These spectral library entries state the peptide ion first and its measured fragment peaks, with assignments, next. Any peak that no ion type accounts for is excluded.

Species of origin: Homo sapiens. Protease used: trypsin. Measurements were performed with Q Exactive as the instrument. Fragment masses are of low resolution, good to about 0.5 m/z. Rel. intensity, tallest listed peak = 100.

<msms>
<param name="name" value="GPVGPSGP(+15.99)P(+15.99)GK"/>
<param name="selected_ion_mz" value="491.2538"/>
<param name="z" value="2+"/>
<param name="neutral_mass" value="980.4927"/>
<peak_mz>236.15 254.17 283.26 311.13 317.38 336.31 463.01 552.38 574.41 575.53 653.33 671.46 710.38 728.47 827.53 835.52</peak_mz>
<rel_int>5 7 6 6 4 11 10 3 6 3 3 64 4 100 18 4</rel_int>
<annotation>"b3-H2O+" "b3+" "a4+" "b4+" "y3+" "y7++" "y10++" "b7+" "y6+" "y6+ 13C" "y7-H2O+" "y7+" "y8-H2O+" "y8+" "y9+" "b10+"</annotation>
</msms>
Match confidence: fairly high, 90%